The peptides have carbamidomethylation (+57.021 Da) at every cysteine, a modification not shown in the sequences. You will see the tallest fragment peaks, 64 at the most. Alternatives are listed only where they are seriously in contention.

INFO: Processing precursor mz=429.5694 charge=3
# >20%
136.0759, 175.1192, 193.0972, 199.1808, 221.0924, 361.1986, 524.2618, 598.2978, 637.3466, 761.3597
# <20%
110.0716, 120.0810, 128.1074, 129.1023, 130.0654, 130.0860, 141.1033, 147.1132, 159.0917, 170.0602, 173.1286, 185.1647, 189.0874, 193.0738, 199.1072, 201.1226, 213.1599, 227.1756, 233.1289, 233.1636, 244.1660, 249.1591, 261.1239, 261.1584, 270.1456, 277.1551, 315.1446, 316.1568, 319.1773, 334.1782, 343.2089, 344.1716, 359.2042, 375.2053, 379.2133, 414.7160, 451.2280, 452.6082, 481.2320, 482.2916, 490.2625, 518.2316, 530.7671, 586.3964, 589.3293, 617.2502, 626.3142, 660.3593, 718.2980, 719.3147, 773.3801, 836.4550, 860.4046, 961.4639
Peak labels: 147.1132 -> y1 +K; 244.1660 -> y2 +P; 375.2053 -> y3 +M; 626.3142 -> y5 +NH; 773.3801 -> y6 +F; 860.4046 -> y7 +S; 961.4639 -> y8 +T; 481.2320 -> y8++; 530.7671 -> y9++ +V; 227.1756 -> b2 +IL; 129.1023 -> y1-H2O; 130.0860 -> y1-NH3; 199.1808 -> a2; 110.0716 -> immonium H; 120.0810 -> immonium F
Suggested sequence: ILVTSFNHMPK [90%]
Calculated mass: 1285.6853 Da
Bonds covered: 8 of 10
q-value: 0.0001
From protein: Slit homolog 3 protein (Slit3, Q9WVB4)
Measured neutral mass: 1285.686 Da

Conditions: The sample was taken from Mus musculus. The proteins underwent trypsin digestion. Fragmentation was carried out by HCD, with Orbitrap Exploris 480 as the instrument.